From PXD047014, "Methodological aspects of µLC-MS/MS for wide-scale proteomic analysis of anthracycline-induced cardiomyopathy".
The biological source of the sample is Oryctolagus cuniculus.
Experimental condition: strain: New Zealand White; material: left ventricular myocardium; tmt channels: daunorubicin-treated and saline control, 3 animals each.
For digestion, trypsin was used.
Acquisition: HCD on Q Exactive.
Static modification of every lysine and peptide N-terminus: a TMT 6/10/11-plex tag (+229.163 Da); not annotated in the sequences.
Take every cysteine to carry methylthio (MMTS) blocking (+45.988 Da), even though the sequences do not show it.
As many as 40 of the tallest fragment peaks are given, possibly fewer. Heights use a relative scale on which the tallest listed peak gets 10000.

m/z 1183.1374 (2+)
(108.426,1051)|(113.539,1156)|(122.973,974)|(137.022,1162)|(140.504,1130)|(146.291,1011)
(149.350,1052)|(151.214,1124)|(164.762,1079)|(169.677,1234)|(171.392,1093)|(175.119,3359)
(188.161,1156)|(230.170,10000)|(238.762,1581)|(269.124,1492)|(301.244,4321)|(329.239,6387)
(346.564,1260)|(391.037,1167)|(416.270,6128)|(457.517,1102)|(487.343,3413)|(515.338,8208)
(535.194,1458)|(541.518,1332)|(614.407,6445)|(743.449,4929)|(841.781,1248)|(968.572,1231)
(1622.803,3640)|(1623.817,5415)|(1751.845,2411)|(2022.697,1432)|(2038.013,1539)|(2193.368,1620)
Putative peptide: VSVVEPGNFIAATSLYSPER
Assignment confidence: fairly high, 90%
Chemical formula: C104[13C]4H170N25[15N]O33
Monoisotopic mass: 2364.2528 Da
Precursor error: +3.1 ppm
Explained intensity: 70%
Protein: D-beta-hydroxybutyrate dehydrogenase, mitochondrial (BDH1, G1SZ23)
Taxon: Oryctolagus cuniculus
Measured neutral mass: 2364.260 Da
Residues the ladder does not order: P6-E19
Explained peaks:
(108.426,1051) = ?|(113.539,1156) = ?|(122.973,974) = ?|(137.022,1162) = ?|(140.504,1130) = ?|(146.291,1011) = ?
(149.350,1052) = ?|(151.214,1124) = ?|(164.762,1079) = ?|(169.677,1234) = ?|(171.392,1093) = ?|(175.119,3359) = y1
(188.161,1156) = ?|(230.170,10000) = cleaved tag|(238.762,1581) = ?|(269.124,1492) = internal PGN|(301.244,4321) = a1|(329.239,6387) = b1
(346.564,1260) = ?|(391.037,1167) = ?|(416.270,6128) = b2|(457.517,1102) = ?|(487.343,3413) = a3|(515.338,8208) = b3
(535.194,1458) = ?|(541.518,1332) = ?|(614.407,6445) = b4|(743.449,4929) = b5|(841.781,1248) = ?|(968.572,1231) = ?
(1622.803,3640) = y15|(1623.817,5415) = y15 iso1|(1751.845,2411) = y16|(2022.697,1432) = ?|(2038.013,1539) = ?|(2193.368,1620) = ?